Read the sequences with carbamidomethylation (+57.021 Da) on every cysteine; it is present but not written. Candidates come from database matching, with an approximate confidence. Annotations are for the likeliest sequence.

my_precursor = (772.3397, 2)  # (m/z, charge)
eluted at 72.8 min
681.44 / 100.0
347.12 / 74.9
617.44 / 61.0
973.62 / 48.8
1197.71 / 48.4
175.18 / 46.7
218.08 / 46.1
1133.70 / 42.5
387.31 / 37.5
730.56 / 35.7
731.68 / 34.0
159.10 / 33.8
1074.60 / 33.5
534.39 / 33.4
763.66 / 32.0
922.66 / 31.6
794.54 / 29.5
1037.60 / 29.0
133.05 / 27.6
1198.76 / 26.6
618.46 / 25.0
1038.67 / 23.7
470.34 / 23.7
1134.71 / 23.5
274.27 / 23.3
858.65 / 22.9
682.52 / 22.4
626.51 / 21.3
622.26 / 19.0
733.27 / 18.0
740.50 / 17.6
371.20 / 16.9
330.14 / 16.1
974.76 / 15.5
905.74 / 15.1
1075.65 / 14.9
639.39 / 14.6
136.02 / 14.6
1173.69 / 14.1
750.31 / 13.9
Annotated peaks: y1+ 175.18, y2+ 274.27, y3+ 387.31, y4+ 534.39, y5+ 681.44, y6+ 794.54, y7+ 922.66, y8+ 1037.60, y9+ 1197.71, b2+ 218.08, b3+ 347.12, b5+ 622.26, b6+ 750.31, b3-NH3+ 330.14, b6-NH3+ 733.27, a1+ 133.05, precursor-H2O++ 763.66, y5+ iso1 682.52, y8+ iso1 1038.67, y9+ iso1 1198.76
Sequence: CGECDQIFM(+15.99)LVR
Match confidence: 0.99
Modified residues: oxidation on M9; Theoretical neutral mass: 1542.6629 Da; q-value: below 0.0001

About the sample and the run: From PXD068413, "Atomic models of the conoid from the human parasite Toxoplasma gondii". organism=Toxoplasma gondii. Peptides were produced with trypsin as the protease. Data were collected on Orbitrap Eclipse. Fragment tolerance: 0.5 m/z.